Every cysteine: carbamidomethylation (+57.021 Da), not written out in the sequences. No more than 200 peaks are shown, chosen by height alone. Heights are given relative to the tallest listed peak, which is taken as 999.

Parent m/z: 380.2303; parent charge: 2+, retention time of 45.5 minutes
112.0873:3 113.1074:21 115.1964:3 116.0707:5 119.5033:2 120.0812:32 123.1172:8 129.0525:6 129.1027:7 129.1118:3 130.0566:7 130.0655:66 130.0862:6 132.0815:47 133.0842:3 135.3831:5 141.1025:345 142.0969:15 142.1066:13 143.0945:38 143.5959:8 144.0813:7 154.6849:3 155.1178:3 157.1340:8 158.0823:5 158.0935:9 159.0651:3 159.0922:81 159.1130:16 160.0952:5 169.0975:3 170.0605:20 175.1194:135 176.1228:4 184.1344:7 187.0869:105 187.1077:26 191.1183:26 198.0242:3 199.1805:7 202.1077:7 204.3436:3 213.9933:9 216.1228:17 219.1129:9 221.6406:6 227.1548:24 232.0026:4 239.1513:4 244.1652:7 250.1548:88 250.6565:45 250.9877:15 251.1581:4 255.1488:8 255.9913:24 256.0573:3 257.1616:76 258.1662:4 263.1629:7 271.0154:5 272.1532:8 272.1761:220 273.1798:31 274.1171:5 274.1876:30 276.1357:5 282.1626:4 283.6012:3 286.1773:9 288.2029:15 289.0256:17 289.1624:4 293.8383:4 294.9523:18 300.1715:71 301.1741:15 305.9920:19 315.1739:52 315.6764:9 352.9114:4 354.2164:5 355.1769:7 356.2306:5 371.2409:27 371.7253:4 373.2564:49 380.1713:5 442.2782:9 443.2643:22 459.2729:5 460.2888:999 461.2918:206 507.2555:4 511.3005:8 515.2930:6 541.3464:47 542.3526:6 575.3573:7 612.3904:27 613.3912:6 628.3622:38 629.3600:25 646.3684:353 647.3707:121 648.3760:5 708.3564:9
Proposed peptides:
- IWSVVR [fairly confident, 85%]
- LWSVVR [doubtful, 15%]
Formula: C36H58N10O8
Explained intensity: 66%
Bonds covered: 5 of 5
Neutral mass: 758.446 Da
Order not shown by the fragments: none
Annotated peaks, assuming the first:
175.12,y(1) +R
274.19,y(2) +V
373.26,y(3) +V
460.29,y(4) +S
646.37,y(5) +W
300.17,b(2) +IW
158.09,y(1)-NH3
257.16,y(2)-NH3
356.23,y(3)-NH3
442.28,y(4)-H2O
443.26,y(4)-NH3
221.64,y(4)-H2O++
628.36,y(5)-H2O
315.17,y(5)-NH3++
282.16,b(2)-H2O
272.18,a(2)
159.11,SV-CO internal
169.10,SV-H2O internal
187.11,SV internal
274.12,WS internal
286.18,SVV internal
112.09,immonium R-NH3
159.09,immonium W
160.10,immonium W isotope
176.12,y(1) isotope
258.17,y(2)-NH3 isotope
273.18,a(2) isotope
301.17,b(2) isotope
315.68,y(5)-NH3++ isotope
461.29,y(4) isotope
629.36,y(5)-H2O isotope
647.37,y(5) isotope
648.38,y(5) 2nd isotope

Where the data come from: Species sampled: Homo sapiens. Ions fragmented via HCD.